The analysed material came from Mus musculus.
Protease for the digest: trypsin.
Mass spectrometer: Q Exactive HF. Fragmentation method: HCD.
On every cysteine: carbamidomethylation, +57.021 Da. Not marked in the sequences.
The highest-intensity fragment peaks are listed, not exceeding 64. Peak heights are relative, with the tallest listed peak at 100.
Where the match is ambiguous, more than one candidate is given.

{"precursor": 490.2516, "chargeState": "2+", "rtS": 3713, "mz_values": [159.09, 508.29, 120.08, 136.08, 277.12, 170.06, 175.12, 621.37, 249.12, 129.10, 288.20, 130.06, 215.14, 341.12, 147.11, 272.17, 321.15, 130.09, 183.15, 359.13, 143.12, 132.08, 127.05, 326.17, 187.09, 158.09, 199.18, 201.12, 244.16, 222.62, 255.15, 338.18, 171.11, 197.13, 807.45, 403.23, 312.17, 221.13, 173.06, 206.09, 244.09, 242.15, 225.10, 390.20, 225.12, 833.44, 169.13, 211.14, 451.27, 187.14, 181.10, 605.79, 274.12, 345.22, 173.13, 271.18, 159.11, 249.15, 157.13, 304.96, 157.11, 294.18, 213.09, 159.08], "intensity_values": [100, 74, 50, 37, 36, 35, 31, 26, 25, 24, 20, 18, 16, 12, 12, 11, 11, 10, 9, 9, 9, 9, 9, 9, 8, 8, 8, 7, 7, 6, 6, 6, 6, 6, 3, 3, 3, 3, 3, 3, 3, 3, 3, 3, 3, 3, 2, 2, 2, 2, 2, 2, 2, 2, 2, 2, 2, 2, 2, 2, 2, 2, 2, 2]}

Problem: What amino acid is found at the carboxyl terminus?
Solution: Arginine, symbol R.

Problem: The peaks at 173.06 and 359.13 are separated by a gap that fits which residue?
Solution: Gap 186.07: tryptophan (W), residue mass 186.08.

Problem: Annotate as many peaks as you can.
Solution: y1 (175.12); y2 (338.18); y3 (451.27); y4 (508.29); y5 (621.37); y6 (807.45); b2 (173.06); b3 (359.13); y1-H2O (157.11); y1-NH3 (158.09); y2-NH3 (321.15); b3-H2O (341.12); int IG-CO (143.12); int IG (171.11); immonium Y (136.08); immonium W (159.09)

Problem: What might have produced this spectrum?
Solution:
1. GDWIGLYR - 0.90
2. GDWLGLYR - 0.05
The sequence fits with Ile and with Leu.